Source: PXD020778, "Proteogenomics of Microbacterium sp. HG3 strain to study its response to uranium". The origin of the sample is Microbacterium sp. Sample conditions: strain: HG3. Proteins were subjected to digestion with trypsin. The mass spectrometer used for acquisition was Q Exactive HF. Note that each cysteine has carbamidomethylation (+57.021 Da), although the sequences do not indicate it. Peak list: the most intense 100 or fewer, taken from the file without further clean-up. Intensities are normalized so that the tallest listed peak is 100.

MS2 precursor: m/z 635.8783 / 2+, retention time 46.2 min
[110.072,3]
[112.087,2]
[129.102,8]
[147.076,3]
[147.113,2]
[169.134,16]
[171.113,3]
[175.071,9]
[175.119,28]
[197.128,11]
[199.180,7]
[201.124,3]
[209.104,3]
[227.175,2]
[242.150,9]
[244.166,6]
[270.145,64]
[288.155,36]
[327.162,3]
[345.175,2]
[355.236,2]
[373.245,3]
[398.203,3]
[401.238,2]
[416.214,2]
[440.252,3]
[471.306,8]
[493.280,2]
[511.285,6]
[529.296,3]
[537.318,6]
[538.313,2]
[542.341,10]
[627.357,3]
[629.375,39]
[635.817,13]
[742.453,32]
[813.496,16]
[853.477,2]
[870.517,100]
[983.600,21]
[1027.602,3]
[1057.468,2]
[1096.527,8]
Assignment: SSLIGAISAARPK
Certainty: confident, 99%
PTMs: none | Theoretical neutral mass: 1269.7405 Da | Mass error: +1.2 ppm | Explained intensity: 80% | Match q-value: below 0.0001
Explained peaks: imm R-NH3 at 112.087; y1-H2O at 129.102; a2 at 147.076; y1 at 147.113; int IG at 171.113; b2 at 175.071; int LI-CO at 199.180; int SL at 201.124; int LI at 227.175; int IGA at 242.150; y2 at 244.166; b3-H2O at 270.145; b3 at 288.155; int LIGA at 355.236; a4 at 373.245; b4 at 401.238; b5-H2O at 440.252; y4 at 471.306; b6-H2O at 511.285; b6 at 529.296; y5 at 542.341; precursor-NH3++ at 627.357; y6 at 629.375; y7 at 742.453; y8 at 813.496; b10-H2O at 853.477; y9 at 870.517; y10 at 983.600; b11 at 1027.602